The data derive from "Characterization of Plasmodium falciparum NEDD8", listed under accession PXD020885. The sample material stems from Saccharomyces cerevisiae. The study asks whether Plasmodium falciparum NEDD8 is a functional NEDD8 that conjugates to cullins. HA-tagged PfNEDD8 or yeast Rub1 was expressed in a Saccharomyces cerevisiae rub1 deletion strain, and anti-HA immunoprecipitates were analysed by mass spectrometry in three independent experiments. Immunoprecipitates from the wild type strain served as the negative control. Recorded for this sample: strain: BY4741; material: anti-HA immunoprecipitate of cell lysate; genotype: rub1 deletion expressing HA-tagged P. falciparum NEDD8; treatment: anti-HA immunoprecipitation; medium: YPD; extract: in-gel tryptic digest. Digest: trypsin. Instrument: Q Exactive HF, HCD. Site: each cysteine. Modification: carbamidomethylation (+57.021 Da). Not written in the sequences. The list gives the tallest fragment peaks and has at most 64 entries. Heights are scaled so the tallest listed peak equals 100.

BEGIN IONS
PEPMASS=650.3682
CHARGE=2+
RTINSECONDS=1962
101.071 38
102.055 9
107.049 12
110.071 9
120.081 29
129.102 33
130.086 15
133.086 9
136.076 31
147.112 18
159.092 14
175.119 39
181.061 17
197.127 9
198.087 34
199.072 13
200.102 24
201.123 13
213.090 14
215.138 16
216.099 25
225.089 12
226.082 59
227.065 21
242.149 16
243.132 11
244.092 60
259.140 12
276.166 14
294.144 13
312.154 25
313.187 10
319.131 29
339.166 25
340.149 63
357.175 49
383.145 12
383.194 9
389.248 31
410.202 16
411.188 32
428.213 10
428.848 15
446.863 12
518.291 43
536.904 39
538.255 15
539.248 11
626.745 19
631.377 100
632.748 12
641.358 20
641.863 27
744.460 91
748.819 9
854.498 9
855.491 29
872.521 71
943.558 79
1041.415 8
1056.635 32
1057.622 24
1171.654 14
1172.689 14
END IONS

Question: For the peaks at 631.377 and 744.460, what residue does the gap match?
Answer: The residue matching the gap of 113.083 is leucine or isoleucine (L/I), residue mass 113.084.

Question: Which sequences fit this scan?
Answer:
#1 QDLAQIIELTR | 99%

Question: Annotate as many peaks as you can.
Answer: y1 175.12; y2 276.17; y3 389.25; y4 518.29; y5 631.38; y6 744.46; y7 872.52; y8 943.56; y9 1056.64; y10 1171.65; b2 244.09; b3 357.18; b4 428.21; y2-17 259.14; y7-18 854.50; y7-17 855.49; b2-18 226.08; b2-17 227.07; b3-18 339.17; b3-17 340.15; b4-18 410.20; b4-17 411.19; b5-18 538.26; b5-17 539.25; a1 101.07; a2 216.10; prec-18^2+ 641.36; prec-17^2+ 641.86; internal LT-18 197.13; internal AQ 200.10; internal LT 215.14; internal QI 242.15; internal IE 243.13; internal LAQ 313.19; imm(E) 102.06

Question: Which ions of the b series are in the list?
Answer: b2, b3 and b4.

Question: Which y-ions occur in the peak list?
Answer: y1, y2, y3, y4, y5, y6, y7, y8, y9 and y10.

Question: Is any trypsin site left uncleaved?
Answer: No, none.

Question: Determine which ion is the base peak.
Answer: m/z 631.377 = y5; the last 5 residues (IELTR), charge 1+.